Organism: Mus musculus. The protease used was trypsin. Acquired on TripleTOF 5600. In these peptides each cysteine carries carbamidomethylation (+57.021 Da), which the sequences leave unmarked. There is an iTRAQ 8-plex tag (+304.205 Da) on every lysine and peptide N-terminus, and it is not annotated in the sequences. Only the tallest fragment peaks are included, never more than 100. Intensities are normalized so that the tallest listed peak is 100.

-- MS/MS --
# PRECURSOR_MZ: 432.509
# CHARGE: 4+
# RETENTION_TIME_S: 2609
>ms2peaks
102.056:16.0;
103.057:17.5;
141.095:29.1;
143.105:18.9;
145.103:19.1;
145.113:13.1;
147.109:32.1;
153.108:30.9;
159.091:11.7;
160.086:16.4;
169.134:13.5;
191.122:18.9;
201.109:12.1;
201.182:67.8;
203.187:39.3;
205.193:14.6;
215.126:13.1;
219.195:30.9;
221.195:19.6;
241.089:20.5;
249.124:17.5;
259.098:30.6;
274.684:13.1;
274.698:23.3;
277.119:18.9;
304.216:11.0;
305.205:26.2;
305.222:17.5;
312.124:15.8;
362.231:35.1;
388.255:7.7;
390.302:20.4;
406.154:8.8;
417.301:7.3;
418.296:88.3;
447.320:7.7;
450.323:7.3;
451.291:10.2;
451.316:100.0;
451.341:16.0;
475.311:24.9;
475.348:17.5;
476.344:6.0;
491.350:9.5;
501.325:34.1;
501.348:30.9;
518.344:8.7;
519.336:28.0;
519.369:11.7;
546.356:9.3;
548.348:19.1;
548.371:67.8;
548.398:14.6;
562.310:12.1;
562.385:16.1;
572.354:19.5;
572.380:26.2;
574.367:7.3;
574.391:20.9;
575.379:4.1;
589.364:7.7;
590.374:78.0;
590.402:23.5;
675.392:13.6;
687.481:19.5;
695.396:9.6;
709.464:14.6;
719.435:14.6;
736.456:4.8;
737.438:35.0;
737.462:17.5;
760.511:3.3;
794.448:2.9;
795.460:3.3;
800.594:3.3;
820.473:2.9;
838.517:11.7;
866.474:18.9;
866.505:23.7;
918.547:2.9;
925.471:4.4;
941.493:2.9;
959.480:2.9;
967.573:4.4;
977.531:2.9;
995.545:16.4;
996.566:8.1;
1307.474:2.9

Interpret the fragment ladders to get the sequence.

The precursor sits at m/z 432.509 with charge 4+, so the neutral mass is 1726.007 Da.

The b series goes from the N-terminus, and its starting value is a proton (1.007):
b1 418.296: +417.289 = L/I with the terminal +304.21
b2 519.336: +101.040 = T
b3 590.374: +71.038 = A
b4 737.462: +147.088 = F
b5 866.505: +129.043 = E
b6 995.545: +129.040 = E
The gap from the last b ion to the whole peptide (MH+, less water) is 713.46, which corresponds to a gap of unknown composition

These steps get as far as LTAFEE<713.46>, leaving the gaps open. I and L are not distinguished.

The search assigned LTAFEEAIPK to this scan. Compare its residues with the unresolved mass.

713.46: AIPK(+304.21), 713.474 by calculation
The peptide's calculated mass is 1726.013 Da.

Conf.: very strong, 99%
Peak annotations: 102.056: imm(E) | 274.684: y2^2 | 390.302: a1 | 418.296: b1 | 451.316: y1 | 491.350: a2 | 501.325: b2-H2O | 519.336: b2 | 548.371: y2 | 562.385: a3 | 572.380: b3-H2O | 590.374: b3 | 719.435: b4-H2O | 737.462: b4 | 866.505: b5 | 977.531: b6-H2O | 995.545: b6